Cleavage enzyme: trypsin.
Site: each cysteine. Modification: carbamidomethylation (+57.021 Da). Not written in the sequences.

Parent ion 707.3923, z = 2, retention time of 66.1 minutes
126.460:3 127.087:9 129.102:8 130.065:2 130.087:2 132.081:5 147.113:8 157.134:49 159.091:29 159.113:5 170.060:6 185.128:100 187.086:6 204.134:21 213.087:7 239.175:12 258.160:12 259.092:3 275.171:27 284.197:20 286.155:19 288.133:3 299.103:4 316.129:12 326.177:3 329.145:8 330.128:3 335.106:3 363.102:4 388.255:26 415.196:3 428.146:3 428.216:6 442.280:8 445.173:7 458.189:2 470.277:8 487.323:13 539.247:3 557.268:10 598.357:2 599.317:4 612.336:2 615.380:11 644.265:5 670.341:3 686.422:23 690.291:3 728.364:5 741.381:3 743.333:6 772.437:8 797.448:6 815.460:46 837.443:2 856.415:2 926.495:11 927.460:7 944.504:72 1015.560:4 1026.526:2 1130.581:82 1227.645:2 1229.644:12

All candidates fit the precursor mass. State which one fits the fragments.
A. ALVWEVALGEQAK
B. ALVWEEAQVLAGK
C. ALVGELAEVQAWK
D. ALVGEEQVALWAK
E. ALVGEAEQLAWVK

ALVWEEAQVLAGK, candidate B. In terms of matched b and y ions, the counts are 9 for A, 18 for B, 6 for C, 6 for D and 7 for E.

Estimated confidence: 99%
Fragment assignments: [(147.113, "y1"), (204.134, "y2"), (275.171, "y3"), (388.255, "y4"), (487.323, "y5"), (615.380, "y6"), (686.422, "y7"), (815.460, "y8"), (944.504, "y9"), (1130.581, "y10"), (1229.644, "y11"), (185.128, "b2"), (284.197, "b3"), (470.277, "b4"), (599.317, "b5"), (728.364, "b6"), (927.460, "b8"), (1026.526, "b9"), (129.102, "y1-H2O"), (130.087, "y1-NH3"), (598.357, "y6-NH3"), (797.448, "y8-H2O"), (926.495, "y9-H2O"), (157.134, "a2"), (442.280, "a4"), (258.160, "VW-CO internal"), (259.092, "EE internal"), (286.155, "VW internal"), (288.133, "WE-CO internal"), (316.129, "WE internal"), (329.145, "EAQ internal"), (330.128, "EEA internal"), (415.196, "VWE internal"), (428.216, "EAQV internal"), (445.173, "WEE internal"), (458.189, "EEAQ internal"), (159.091, "imm. W")]